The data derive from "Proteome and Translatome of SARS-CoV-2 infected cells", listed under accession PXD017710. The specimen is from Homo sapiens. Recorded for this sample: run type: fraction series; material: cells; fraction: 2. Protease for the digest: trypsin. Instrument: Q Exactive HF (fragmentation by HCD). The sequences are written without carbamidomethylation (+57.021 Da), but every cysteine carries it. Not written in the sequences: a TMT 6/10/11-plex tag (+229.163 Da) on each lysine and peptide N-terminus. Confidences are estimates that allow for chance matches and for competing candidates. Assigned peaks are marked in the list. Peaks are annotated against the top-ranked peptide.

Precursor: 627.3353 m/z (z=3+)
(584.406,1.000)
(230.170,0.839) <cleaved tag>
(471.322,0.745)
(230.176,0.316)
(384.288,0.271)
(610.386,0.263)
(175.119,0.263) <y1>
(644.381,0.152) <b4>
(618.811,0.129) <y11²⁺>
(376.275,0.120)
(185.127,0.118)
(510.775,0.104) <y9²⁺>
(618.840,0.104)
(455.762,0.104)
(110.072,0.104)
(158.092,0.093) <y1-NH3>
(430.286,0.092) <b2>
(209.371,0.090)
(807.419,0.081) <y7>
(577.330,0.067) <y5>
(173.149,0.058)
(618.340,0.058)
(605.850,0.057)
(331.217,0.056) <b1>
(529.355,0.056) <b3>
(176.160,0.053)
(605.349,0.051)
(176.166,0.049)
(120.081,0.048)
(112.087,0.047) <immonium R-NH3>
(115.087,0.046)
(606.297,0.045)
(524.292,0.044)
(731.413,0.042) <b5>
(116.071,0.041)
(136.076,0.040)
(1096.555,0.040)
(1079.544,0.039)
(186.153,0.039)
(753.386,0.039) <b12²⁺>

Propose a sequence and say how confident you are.
TVVDSEGRTETTVTR, secure, 99%

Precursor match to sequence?
That is an error of -0.5 ppm, since the calculated m/z is 627.3356.

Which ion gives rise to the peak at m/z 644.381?
The peak at m/z 644.381 is the ion b4, which here means the first 4 residues (TVVD), charge 1+.